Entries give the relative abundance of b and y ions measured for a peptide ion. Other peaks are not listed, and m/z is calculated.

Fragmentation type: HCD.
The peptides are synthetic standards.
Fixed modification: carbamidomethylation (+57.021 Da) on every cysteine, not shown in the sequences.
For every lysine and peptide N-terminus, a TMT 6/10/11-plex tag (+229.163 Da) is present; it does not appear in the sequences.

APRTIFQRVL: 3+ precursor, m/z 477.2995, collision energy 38
662.398; 100 [y5] / 301.207; 74 [b1] /
458.284; 72 [b6++] / 522.314; 63 [b7++] /
277.684; 57 [b3++] / 515.330; 41 [y4] /
384.750; 38 [b5++] / 565.346; 31 [y9++] /
775.482; 25 [y6] / 876.530; 22 [y7] /
132.102; 21 [y1] / 328.208; 13 [b4++] /
231.170; 12 [y2] / 387.271; 12 [y3] /
331.703; 5 [y5++] / 398.260; 3 [b2] /
600.364; 2 [b8++] / 1043.620; 2 [b7] /
516.819; 1 [y8++]

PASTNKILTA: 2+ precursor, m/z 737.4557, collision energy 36
585.866; 100 [b7++] / 642.408; 94 [b8++] /
529.324; 80 [b6++] / 692.932; 37 [b9++] /
398.260; 26 [b2] / 485.292; 16 [b3] /
700.383; 11 [b5] / 1076.651; 9 [y8] /
774.529; 8 [y5] / 888.572; 8 [y6] /
989.619; 8 [y7] / 1147.688; 5 [y9] /
191.103; 2 [y2] / 327.223; 2 [b1] /
1057.641; 2 [b6]

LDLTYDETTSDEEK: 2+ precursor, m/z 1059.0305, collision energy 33
458.281; 100 [b2] / 634.361; 51 [y3] /
376.276; 44 [y1] / 950.503; 41 [b6] /
672.413; 32 [b4] / 571.365; 28 [b3] /
343.254; 27 [b1] / 505.318; 23 [y2] /
1167.558; 20 [y8] / 836.420; 16 [y5] /
835.476; 12 [b5] / 937.468; 12 [y6] /
1038.515; 12 [y7] / 1079.546; 11 [b7] /
749.388; 9 [y4] / 1282.585; 9 [y9] /
1445.648; 7 [y10] / 1483.700; 7 [b11] /
1180.594; 6 [b8] / 1546.696; 4 [y11] /
1659.780; 3 [y12] / 1281.641; 2 [b9] /
1741.785; 2 [b13] / 1774.807; 1 [y13]

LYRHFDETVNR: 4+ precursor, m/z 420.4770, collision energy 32
531.290; 100 [b6++] / 354.529; 47 [b6+++] /
289.162; 46 [y2] / 388.230; 45 [y3] /
400.242; 36 [b4++] / 595.811; 36 [b7++] /
489.278; 23 [y4] / 175.119; 17 [y1] /
331.713; 16 [b3++] / 662.419; 15 [b3] /
618.321; 9 [y5] / 473.777; 8 [b5++] /
646.335; 6 [b8++] / 343.254; 5 [b1] /
397.543; 4 [b7+++] / 506.318; 3 [b2] /
587.292; 3 [y9++] / 733.348; 3 [y6] /
267.164; 2 [b4+++]

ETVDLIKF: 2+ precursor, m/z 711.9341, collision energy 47
674.356; 100 [b4] / 359.213; 44 [b1] /
460.260; 32 [b2] / 523.344; 20 [y2] /
787.440; 18 [b5] / 559.329; 10 [b3] /
636.428; 7 [y3] / 749.512; 5 [y4] /
900.524; 4 [b6] / 864.539; 3 [y5]

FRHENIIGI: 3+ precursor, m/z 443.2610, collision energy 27
513.788; 100 [b6++] / 570.330; 65 [b7++] /
598.841; 58 [b8++] / 457.246; 39 [b5++] /
189.123; 26 [y2] / 132.102; 13 [y1] /
400.224; 3 [b4++] / 1026.568; 2 [b6] /
302.207; 1 [y3] / 913.484; 1 [b5]